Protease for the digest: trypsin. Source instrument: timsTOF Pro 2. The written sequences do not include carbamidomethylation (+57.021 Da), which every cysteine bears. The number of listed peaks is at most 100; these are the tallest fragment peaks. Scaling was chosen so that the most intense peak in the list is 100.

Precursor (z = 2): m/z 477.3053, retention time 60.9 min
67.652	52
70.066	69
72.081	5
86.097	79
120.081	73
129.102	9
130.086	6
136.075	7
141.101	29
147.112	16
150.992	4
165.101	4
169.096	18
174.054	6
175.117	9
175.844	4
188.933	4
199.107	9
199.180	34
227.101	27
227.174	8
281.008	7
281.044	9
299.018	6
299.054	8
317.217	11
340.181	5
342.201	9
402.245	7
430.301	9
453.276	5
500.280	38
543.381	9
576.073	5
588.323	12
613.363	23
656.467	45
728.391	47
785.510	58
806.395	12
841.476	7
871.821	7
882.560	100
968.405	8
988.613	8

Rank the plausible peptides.
APELLLGLK
Confidence: 0.99

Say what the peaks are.
147.112 is y1 | 317.217 is y3 | 430.301 is y4 | 543.381 is y5 | 656.467 is y6 | 785.510 is y7 | 882.560 is y8 | 169.096 is b2 | 129.102 is y1-18 | 130.086 is y1-17 | 141.101 is a2 | 199.107 is PE-28 internal | 227.101 is PE internal | 70.066 is immonium P | 86.097 is immonium L/I
Further peaks fit a co-eluting peptide: LLDLPLDR (2+), giving 175.117 is y1 | 227.174 is b2 | 342.201 is b3 | 500.280 is y4 | 613.363 is y5 | 728.391 is y6 | 841.476 is y7